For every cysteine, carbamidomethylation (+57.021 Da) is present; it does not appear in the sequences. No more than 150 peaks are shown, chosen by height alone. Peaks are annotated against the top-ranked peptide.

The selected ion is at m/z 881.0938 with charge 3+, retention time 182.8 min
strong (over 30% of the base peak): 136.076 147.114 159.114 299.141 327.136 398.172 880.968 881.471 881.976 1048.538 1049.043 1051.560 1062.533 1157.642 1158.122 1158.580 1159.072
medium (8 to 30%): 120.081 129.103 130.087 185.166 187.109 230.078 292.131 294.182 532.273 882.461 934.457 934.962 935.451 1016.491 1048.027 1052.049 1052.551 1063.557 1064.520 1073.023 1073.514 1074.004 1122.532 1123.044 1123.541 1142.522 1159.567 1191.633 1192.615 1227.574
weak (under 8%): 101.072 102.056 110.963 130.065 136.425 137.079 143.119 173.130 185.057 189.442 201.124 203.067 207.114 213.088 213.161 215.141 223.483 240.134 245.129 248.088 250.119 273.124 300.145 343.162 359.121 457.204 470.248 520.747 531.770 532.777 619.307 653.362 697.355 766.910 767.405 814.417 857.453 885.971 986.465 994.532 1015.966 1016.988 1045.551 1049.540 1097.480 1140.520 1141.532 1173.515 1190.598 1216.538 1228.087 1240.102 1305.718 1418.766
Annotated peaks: 147.114 y_1, 294.182 y_2, 857.453 y_7, 986.465 y_8, 1216.538 y_10, 934.457 y_16^2+, 1073.023 y_18^2+, 1122.532 y_19^2+, 327.136 b_2, 398.172 b_3, 129.103 y_1-H2O, 130.087 y_1-NH3, 1064.520 y_18-NH3^2+, 619.307 b_10-H2O^2+, 299.141 a_2, 102.056 imm(E), 120.081 imm(F), 136.076 imm(Y), 137.079 imm(Y) isotope, 300.145 a_2 isotope, 934.962 y_16^2+ isotope
Suggested sequence: YYAVNYPLRDGIDDESYEAIFK
Estimated confidence: highly likely, 90%
Other contenders: -
From protein: Histone deacetylase 1 (HDAC1, Q13547); Location: 221-242; Organism: Homo sapiens; Observed mass: 2640.260 Da

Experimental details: Sample origin: Homo sapiens. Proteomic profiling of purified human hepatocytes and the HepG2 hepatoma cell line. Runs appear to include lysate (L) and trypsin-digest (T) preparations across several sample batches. Experimental condition: method: Q Exactive, LC-MS/MS. Proteolysis: trypsin. The fragments were produced by HCD.